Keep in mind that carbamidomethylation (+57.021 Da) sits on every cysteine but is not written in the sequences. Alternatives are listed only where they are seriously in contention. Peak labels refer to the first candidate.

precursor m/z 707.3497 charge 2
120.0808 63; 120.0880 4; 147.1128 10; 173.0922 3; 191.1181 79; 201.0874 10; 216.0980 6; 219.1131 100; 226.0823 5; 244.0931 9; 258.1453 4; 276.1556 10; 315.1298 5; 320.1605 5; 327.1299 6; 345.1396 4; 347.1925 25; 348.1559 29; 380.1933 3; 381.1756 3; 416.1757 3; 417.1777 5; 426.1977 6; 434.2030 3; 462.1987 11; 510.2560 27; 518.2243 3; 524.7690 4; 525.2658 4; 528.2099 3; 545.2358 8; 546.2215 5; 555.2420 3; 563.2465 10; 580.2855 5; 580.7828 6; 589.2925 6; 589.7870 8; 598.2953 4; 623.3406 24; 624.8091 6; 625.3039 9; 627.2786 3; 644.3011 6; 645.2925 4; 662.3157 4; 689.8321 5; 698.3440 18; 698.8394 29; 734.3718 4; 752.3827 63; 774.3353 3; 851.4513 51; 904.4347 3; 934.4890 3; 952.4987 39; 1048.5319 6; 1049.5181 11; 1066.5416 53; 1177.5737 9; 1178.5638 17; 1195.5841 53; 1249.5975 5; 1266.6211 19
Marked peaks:
y(1)	147.1128
y(2)	276.1556
y(3)	347.1925
y(4)	510.2560
y(5)	623.3406
y(6)	752.3827
y(7)	851.4513
y(8)	952.4987
y(9)	1066.5416
y(10)	1195.5841
y(10)++	598.2953
y(11)	1266.6211
b(2)	219.1131
b(3)	348.1559
b(4)	462.1987
b(5)	563.2465
b(6)	662.3157
b(8)	904.4347
y(2)-H2O	258.1453
y(6)-H2O	734.3718
y(8)-H2O	934.4890
y(9)-H2O	1048.5319
y(9)-NH3	1049.5181
y(9)-H2O++	524.7690
y(9)-NH3++	525.2658
y(10)-H2O	1177.5737
y(10)-NH3	1178.5638
y(10)-H2O++	589.2925
y(10)-NH3++	589.7870
y(11)-H2O++	624.8091
y(11)-NH3++	625.3039
b(5)-H2O	545.2358
b(5)-NH3	546.2215
b(6)-H2O	644.3011
b(6)-NH3	645.2925
b(7)-NH3	774.3353
a(2)	191.1181
a(3)	320.1605
a(4)	434.2030
parent-H2O++	698.3440
parent-NH3++	698.8394
internal AE-CO	173.0922
internal AE	201.0874
internal NT	216.0980
internal EN-H2O	226.0823
internal EN	244.0931
internal AEN	315.1298
internal ENT-H2O	327.1299
internal ENT	345.1396
internal AENT	416.1757
imm F	120.0808
Peptide matches: {"FAENTVELYAEK": "99%"}
Modifications: none
Precursor error: +1.8 ppm
Backbone bonds with an ion: 11 of 11
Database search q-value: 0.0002
From protein: Small ribosomal subunit protein uS3 (rps3, O60128)
Protein positions: 81-92
Taxon: Schizosaccharomyces pombe
Neutral mass: 1412.685 Da

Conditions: organism=Schizosaccharomyces pombe. Recorded for this sample: strain: h- cwf28-TAP::KanMX4; genotype: Cwf28 C-terminally TAP-tagged; material: tandem affinity purification eluate from cells; treatment: bait: Cwf28-TAP; medium: YE + 5S, 32 °C; extract: tandem affinity purification, tryptic digest. The protein sample was treated with trypsin for digestion. Instrument: LTQ Orbitrap Elite; fragmentation: HCD.